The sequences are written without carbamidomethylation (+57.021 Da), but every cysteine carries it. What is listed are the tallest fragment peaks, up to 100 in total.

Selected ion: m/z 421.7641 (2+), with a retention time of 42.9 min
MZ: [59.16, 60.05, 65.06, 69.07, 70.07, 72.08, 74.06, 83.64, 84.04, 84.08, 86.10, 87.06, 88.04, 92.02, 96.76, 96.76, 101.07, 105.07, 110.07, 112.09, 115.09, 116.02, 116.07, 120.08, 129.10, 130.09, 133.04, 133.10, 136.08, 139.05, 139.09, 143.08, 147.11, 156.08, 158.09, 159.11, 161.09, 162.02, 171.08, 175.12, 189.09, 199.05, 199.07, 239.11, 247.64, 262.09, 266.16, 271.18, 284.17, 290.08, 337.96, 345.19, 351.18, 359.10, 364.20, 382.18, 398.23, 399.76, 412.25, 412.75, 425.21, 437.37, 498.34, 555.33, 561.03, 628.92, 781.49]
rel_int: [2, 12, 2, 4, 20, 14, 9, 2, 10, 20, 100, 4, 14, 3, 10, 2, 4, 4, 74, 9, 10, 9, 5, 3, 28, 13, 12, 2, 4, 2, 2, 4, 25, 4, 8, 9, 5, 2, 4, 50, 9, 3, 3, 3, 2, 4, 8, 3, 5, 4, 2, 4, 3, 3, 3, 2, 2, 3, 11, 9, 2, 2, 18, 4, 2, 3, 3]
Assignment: STRPIIR (likely)
Precursor neutral mass: 841.514 Da
Fragment matches:
ion	m/z
y1	175.12
y4	498.34
b2	189.09
b3	345.19
b5	555.33
y1-NH3	158.09
y2-NH3	271.18
b2-H2O	171.08
b4-NH3	425.21
a1	60.05
a2	161.09
parent-H2O 2+	412.75
P immonium	70.07
T immonium	74.06
L/I immonium	86.10
R-NH3 immonium	112.09

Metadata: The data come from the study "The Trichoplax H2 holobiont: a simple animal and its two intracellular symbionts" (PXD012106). The biological source of the sample is Trichoplax sp. H2. The sample: material: whole animals. Enzyme used for proteolysis: trypsin. Instrument and fragmentation method: Q Exactive, HCD.